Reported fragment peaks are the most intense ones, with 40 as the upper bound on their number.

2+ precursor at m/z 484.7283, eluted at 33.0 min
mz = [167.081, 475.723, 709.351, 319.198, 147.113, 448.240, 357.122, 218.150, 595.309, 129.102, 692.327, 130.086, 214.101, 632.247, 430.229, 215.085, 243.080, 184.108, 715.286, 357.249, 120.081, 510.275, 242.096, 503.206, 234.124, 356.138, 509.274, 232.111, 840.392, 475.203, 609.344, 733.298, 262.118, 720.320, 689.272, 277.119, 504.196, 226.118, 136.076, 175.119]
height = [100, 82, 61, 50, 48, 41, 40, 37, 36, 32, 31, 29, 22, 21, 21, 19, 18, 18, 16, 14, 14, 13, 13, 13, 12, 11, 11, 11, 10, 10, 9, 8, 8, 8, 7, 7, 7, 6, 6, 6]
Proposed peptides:
  QMNFETAK | very strong, 99%
Chemical formula: C41H65N11O14S
Cleavages seen: 7 of 7
Protein match: Non-selective voltage-gated ion channel VDAC1 (VDAC1, P21796)
Protein positions: 154-161
Species: Homo sapiens
Marked peaks:
| m/z | ion |
|---|---|
| 147.113 | y1 |
| 218.150 | y2 |
| 319.198 | y3 |
| 448.240 | y4 |
| 595.309 | y5 |
| 709.351 | y6 |
| 840.392 | y7 |
| 129.102 | y1-H2O |
| 130.086 | y1-NH3 |
| 430.229 | y4-H2O |
| 692.327 | y6-NH3 |
| 242.096 | b2-H2O |
| 243.080 | b2-NH3 |
| 356.138 | b3-H2O |
| 357.122 | b3-NH3 |
| 503.206 | b4-H2O |
| 504.196 | b4-NH3 |
| 632.247 | b5-H2O |
| 733.298 | b6-H2O |
| 232.111 | a2 |
| 475.723 | parent-H2O^2 |
| 234.124 | int. NF-CO |
| 262.118 | int. NF |
| 277.119 | int. FE |
| 120.081 | immonium F |

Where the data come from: Sample source (organism): Homo sapiens. Fragmented by HCD.